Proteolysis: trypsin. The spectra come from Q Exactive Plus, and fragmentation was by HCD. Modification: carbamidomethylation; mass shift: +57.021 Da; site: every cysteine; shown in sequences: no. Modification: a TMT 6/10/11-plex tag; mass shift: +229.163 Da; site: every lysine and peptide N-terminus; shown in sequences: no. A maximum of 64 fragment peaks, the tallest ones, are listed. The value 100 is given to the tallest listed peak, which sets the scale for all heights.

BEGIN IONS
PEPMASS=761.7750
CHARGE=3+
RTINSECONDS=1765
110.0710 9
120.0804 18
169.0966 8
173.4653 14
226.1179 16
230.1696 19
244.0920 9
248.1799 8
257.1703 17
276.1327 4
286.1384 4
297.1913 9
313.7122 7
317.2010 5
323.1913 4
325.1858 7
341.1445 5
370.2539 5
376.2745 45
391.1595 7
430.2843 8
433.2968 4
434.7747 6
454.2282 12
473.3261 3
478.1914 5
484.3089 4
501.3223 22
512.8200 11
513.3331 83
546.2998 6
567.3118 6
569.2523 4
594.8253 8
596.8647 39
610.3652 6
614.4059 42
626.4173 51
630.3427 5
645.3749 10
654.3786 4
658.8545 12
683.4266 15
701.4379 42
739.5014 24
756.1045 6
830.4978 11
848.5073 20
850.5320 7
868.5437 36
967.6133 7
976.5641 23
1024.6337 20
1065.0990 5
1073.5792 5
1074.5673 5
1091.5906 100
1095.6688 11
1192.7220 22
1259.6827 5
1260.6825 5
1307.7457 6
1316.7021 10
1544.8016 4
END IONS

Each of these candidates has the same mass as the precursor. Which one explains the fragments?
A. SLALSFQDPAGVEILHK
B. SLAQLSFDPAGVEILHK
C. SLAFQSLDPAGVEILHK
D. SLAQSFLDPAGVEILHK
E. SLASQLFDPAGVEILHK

SLALSFQDPAGVEILHK, option A.

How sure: firm, 99%
Assignments:
110.0710: immonium H
120.0804: immonium F
169.0966: int PA
226.1179: int PAG
230.1696: intact tag
244.0920: int QD
257.1703: y(2)^2
276.1327: int FQ
286.1384: int GVE
313.7122: y(3)^2
317.2010: b(1)
325.1858: int PAGV
341.1445: int QDP
370.2539: y(4)^2
376.2745: y(1)
391.1595: int FQD
430.2843: b(2)
434.7747: y(5)^2
454.2282: int PAGVE
473.3261: a(3)
478.1914: int SFQD
484.3089: y(6)^2
501.3223: b(3)
512.8200: y(7)^2
513.3331: y(2)
567.3118: int PAGVEI
596.8647: y(9)^2
614.4059: b(4)
626.4173: y(3)
645.3749: y(10)-H2O^2
654.3786: y(10)^2
683.4266: b(5)-H2O
701.4379: b(5)
739.5014: y(4)
756.1045: precursor-NH3^3
830.4978: b(6)-H2O
848.5073: b(6)
850.5320: y(5)-H2O
868.5437: y(5)
967.6133: y(6)
976.5641: b(7)
1024.6337: y(7)
1073.5792: b(8)-H2O
1074.5673: b(8)-NH3
1091.5906: b(8)
1095.6688: y(8)
1192.7220: y(9)
1259.6827: b(10)
1260.6825: b(10) 13C
1307.7457: y(10)
1316.7021: b(11)
1544.8016: b(13)